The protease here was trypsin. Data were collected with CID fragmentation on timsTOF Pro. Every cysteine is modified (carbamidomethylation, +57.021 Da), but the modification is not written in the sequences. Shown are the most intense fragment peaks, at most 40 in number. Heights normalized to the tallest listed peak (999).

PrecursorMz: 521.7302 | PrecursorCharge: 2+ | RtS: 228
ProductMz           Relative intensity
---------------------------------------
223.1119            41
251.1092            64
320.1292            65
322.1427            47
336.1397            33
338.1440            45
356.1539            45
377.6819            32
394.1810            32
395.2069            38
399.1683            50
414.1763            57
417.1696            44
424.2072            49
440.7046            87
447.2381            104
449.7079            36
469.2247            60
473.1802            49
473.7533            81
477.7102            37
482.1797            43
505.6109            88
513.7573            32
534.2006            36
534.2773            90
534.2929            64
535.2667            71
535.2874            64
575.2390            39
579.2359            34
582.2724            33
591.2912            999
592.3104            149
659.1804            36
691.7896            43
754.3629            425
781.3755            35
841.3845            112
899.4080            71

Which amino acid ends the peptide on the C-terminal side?
Arginine, symbol R.

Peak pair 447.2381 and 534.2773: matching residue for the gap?
The step is 87.0392; serine (S) has residue mass 87.0320 and matches it.

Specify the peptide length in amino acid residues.
Length: 11 residues.

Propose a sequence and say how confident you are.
{"SGGSYGSGSQR": 0.99}

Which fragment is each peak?
591.2912 (y6), 754.3629 (y7), 841.3845 (y8), 447.2381 (y4), 534.2773 (y5), 440.7046 (y9-H2O++), 449.7079 (y9++), 377.6819 (y7++)

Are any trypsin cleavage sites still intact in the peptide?
None.